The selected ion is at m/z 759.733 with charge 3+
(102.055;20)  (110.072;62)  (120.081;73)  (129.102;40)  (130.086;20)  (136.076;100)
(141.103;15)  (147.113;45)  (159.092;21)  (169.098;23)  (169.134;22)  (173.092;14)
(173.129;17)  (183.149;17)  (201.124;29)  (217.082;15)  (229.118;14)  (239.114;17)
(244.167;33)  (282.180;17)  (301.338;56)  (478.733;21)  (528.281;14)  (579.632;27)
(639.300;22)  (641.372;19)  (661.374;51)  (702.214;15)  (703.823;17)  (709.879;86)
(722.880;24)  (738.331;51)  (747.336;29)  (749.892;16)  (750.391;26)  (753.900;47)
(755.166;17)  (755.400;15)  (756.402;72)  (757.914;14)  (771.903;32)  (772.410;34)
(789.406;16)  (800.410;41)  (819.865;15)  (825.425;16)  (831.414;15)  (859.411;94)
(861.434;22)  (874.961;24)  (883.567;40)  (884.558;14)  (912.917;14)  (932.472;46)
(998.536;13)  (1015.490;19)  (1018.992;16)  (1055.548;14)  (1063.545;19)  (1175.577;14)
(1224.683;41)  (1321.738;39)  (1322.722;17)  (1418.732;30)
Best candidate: RNGSLLDCPPPEDPTIAQLLK, probability 0.90
Cleavages seen: 8 of 20
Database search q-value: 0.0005
Source protein: Phosphoinositide 3-kinase regulatory subunit 4 (Pik3r4, Q8VD65)
Residues: 752-772
Taxon: Mus musculus
Neutral mass: 2276.177 Da
Residues the ladder does not order: R1-L5, P11-D13, P14-L20
Fragment matches:
- imm. E, 102.06
- y1-H2O, 129.10
- y1-NH3, 130.09
- y1, 147.11
- b9++, 478.73
- b5, 528.28
- b6, 641.37
- y12++, 661.37
- b7, 756.40
- a8, 831.41
- b8, 859.41
- y8, 883.57
- y11, 1224.68
- y12, 1321.74

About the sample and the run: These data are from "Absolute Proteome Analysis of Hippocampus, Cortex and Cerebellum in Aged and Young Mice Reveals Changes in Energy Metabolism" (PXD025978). The material is from Mus musculus. Sample details: strain: C57BL/10J; extract: SDS lysate, MED FASP LysC and trypsin digest. Protein digestion was performed with trypsin. These are HCD spectra acquired on Q Exactive HF.